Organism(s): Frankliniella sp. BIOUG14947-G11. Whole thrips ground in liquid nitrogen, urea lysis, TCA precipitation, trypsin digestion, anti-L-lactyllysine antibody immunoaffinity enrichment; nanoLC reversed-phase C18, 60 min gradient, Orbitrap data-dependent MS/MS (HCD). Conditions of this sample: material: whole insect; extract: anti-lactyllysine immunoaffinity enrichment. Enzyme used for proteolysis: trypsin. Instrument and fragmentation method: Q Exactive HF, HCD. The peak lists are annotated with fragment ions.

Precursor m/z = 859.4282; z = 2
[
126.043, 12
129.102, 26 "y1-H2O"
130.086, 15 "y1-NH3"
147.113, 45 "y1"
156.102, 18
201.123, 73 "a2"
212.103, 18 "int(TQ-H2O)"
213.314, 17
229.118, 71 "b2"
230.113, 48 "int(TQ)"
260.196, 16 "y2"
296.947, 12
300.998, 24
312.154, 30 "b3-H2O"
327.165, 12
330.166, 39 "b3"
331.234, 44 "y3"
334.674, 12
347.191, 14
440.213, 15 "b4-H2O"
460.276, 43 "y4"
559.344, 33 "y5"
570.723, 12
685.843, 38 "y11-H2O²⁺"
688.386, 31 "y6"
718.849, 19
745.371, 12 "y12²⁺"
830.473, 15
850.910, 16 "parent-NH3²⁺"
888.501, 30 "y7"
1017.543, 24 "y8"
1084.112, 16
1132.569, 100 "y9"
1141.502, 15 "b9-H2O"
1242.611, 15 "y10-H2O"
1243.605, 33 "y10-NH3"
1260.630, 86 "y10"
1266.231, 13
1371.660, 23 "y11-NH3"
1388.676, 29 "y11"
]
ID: DLTQQDEK(lac)EVEALK (highly likely)
Share of listed intensity explained: 83%; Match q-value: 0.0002; Neutral mass: 1716.842 Da; Order taken from the database: D1-L2